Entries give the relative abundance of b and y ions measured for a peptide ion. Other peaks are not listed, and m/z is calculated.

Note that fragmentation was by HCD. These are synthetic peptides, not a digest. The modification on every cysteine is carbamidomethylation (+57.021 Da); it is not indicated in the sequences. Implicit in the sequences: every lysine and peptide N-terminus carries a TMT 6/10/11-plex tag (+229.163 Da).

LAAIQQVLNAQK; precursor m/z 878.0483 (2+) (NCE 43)
343.254 [619] (b1) / 376.276 [390] (y1) / 414.291 [829] (b2)
485.328 [999] (b3) / 504.334 [190] (y2) / 575.371 [190] (y3)
598.413 [380] (b4) / 689.414 [170] (y4) / 726.471 [260] (b5)
802.498 [150] (y5) / 854.530 [250] (b6) / 901.567 [60] (y6)
953.598 [100] (b7) / 1029.625 [40] (y7) / 1066.682 [30] (b8)
1157.684 [30] (y8) / 1180.725 [20] (b9) / 1412.842 [10] (y11)

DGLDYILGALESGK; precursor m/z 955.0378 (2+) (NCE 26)
345.197 [999] (b1) / 376.276 [80] (y1) / 433.297 [70] (y2)
515.303 [60] (b3) / 520.329 [140] (y3) / 630.330 [470] (b4)
649.372 [110] (y4) / 762.456 [80] (y5) / 793.393 [80] (b5)
833.493 [50] (y6) / 890.514 [230] (y7) / 906.477 [170] (b6)
1003.599 [180] (y8) / 1019.561 [180] (b7) / 1076.583 [50] (b8)
1116.683 [50] (y9) / 1147.620 [70] (b9) / 1260.704 [60] (b10)
1279.746 [340] (y10) / 1389.746 [90] (b11) / 1394.773 [40] (y11)
1476.778 [20] (b12) / 1533.800 [30] (b13) / 1564.878 [579] (y13)

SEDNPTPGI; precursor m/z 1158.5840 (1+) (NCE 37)
189.123 [10] (y2) / 286.176 [220] (y3) / 317.202 [150] (b1)
387.224 [20] (y4) / 446.245 [160] (b2) / 561.272 [999] (b3)
675.315 [609] (b4) / 772.367 [270] (b5) / 873.415 [130] (b6)